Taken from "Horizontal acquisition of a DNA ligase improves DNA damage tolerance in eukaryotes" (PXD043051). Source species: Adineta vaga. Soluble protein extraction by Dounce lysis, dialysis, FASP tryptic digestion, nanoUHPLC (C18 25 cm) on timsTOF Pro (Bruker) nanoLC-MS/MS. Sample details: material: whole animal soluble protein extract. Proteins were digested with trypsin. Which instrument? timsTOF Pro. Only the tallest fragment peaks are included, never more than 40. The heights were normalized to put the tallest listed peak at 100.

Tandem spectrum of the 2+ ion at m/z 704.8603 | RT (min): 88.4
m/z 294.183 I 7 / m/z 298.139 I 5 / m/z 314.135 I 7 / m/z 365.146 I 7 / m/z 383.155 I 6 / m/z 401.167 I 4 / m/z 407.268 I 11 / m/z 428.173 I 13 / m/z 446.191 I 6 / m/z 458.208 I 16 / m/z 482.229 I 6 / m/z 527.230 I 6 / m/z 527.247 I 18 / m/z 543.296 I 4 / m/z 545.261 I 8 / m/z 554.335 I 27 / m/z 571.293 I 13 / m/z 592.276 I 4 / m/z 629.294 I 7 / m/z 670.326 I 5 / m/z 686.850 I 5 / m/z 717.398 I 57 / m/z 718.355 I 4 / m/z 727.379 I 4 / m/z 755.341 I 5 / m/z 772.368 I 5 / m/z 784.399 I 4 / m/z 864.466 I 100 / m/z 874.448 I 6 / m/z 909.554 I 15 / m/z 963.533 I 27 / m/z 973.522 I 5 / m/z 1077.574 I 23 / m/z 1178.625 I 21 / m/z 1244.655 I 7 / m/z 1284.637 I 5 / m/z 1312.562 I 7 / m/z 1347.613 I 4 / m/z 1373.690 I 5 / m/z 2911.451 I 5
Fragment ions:
ion	m/z
y2	294.183
b3-H2O	314.135
y3	407.268
b4-H2O	428.173
b4	446.191
int. FYF	458.208
b5-H2O	527.247
b5	545.261
y4	554.335
int. FYFI	571.293
y5	717.398
y6	864.466
y7	963.533
y8	1077.574
y9	1178.625
Top candidate: ETTNVFYFIFK (confidence 99%)
Molecular formula: C70H97N13O18; Cleavages seen: 8 of 10; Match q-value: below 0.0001; Observed mass: 1407.706 Da; Residues the ladder does not order: E1-T2, F10-K11